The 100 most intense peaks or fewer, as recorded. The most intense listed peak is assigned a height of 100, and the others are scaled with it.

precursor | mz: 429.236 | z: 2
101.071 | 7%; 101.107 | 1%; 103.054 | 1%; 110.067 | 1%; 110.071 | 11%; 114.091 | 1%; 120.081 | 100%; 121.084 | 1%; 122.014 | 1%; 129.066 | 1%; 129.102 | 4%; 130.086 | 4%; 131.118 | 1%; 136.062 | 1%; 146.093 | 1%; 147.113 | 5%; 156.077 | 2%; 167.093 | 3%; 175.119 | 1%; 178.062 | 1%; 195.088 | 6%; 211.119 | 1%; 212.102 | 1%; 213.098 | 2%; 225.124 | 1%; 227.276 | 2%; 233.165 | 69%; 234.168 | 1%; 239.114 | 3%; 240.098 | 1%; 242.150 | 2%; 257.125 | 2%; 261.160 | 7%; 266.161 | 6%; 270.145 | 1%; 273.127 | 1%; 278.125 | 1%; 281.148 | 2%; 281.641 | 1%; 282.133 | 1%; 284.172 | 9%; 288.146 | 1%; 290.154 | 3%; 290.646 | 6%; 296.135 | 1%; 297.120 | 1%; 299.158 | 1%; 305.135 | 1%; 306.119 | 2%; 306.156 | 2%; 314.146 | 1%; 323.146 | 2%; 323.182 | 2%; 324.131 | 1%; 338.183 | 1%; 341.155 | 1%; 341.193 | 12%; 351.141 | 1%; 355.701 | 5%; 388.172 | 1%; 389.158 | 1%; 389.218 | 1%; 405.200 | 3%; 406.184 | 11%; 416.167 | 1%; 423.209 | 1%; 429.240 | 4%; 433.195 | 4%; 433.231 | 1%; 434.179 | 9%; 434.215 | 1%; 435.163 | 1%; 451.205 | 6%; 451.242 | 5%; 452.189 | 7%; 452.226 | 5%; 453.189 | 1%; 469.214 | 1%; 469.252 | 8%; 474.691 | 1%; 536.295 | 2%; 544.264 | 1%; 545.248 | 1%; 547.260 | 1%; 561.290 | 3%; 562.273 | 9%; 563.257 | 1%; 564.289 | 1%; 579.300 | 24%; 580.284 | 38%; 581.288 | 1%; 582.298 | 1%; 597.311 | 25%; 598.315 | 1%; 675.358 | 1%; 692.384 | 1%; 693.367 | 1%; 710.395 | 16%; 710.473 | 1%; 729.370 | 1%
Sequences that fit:
* FIQQGHK (very strong)
Intensity explained: 73% | Cleavages seen: 6 of 6 | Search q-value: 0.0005 | Precursor neutral mass: 856.457 Da
Peak identities: [(101.071, "immonium Q"), (101.107, "immonium K"), (110.071, "immonium H"), (120.081, "immonium F"), (121.084, "immonium F iso1"), (129.102, "y1-H2O"), (130.086, "y1-NH3"), (147.113, "y1"), (167.093, "int(GH-CO)"), (195.088, "int(GH)"), (233.165, "a2"), (234.168, "a2 iso1"), (242.150, "int(IQ)"), (257.125, "int(QQ)"), (261.160, "b2"), (266.161, "y2-H2O"), (284.172, "y2"), (290.646, "y5-NH3 2+"), (299.158, "y5 2+"), (314.146, "int(QQG)"), (323.146, "int(QGH)"), (323.182, "y3-H2O"), (341.193, "y3"), (355.701, "y6 2+"), (389.218, "b3"), (451.205, "int(QQGH)"), (451.242, "y4-H2O"), (452.226, "y4-NH3"), (469.252, "y4"), (580.284, "y5-NH3"), (581.288, "y5-NH3 iso1"), (597.311, "y5"), (598.315, "y5 iso1"), (693.367, "y6-NH3"), (710.395, "y6")]

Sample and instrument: The digestion used trypsin. Note that fragmentation was by HCD.